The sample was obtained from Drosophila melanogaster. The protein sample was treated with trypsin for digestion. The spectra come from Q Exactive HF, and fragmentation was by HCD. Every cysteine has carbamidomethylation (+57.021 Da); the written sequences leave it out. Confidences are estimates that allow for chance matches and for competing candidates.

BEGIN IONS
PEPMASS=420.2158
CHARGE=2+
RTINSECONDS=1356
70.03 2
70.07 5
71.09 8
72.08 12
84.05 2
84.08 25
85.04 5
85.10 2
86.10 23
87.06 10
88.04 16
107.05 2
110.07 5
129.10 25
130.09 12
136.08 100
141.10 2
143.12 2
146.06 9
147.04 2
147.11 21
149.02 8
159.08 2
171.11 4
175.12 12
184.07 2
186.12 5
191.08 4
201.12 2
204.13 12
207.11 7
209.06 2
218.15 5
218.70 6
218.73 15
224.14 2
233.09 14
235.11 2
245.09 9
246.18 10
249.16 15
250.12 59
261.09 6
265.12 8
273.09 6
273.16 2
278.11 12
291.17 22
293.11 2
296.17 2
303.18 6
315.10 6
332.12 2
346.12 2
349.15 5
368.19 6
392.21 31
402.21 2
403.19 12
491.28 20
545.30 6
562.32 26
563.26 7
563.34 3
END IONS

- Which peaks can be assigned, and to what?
  147.11 is y1 +K; 204.13 is y2 +G; 291.17 is y3 +S; 392.21 is y4 +T; 491.28 is y5 +V; 562.32 is y6 +A; 278.11 is b2 +NY; 349.15 is b3 +A; 129.10 is y1-H2O; 130.09 is y1-NH3; 186.12 is y2-H2O; 273.16 is y3-H2O; 261.09 is b2-NH3; 332.12 is b3-NH3; 87.06 is a1; 250.12 is a2; 143.12 is internal AV-CO; 171.11 is internal AV; 201.12 is internal VT; 207.11 is internal YA-CO; 235.11 is internal YA; 72.08 is Imm-V; 84.08 is Imm-K-NH3; 136.08 is Imm-Y

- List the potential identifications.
  NYAVTSGK 99%